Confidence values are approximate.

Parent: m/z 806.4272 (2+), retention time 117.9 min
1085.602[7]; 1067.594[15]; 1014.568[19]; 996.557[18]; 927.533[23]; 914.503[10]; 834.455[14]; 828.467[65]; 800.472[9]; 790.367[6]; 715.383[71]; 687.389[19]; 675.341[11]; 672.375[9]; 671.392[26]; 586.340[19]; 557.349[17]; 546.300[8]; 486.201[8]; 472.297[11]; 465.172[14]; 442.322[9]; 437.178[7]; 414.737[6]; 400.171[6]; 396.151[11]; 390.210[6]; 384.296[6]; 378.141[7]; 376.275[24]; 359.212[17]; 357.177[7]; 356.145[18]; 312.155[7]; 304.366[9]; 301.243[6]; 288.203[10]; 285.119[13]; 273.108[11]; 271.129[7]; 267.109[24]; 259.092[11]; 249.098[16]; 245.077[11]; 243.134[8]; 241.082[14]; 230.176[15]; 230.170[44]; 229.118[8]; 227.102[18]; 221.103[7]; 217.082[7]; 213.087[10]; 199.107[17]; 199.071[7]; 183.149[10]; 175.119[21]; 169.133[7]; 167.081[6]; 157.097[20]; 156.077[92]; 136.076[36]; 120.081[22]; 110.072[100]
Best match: [TMT6plex]-ELNELVSAIEEH - very high
PTMs: a TMT 6/10/11-plex tag on the N-terminus
Molecular formula: C67[13C]4H115N16[15N]O25
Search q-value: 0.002
Protein's organism: Homo sapiens
Termini: one end was not made by the enzyme
Stretches of unproven order: I9-E10
Ions assigned: 156.077 y1 | 285.119 y2 | 359.212 b1 | 472.297 b2 | 586.340 b3 | 715.383 b4 | 828.467 b5 | 927.533 b6 | 1014.568 b7 | 1085.602 b8 | 267.109 y2-H2O | 396.151 y3-H2O | 996.557 b7-H2O | 1067.594 b8-H2O | 687.389 a4 | 800.472 a5 | 241.082 int EE-H2O | 243.134 int EL | 259.092 int EE | 357.177 int LNE | 110.072 imm H | 230.170 intact tag

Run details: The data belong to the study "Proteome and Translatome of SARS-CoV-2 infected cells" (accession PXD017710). Source organism: Homo sapiens. Sample details: run type: fraction series; material: cells; fraction: 1. Protease: trypsin. For these measurements the instrument was Q Exactive HF and fragmentation was done by HCD.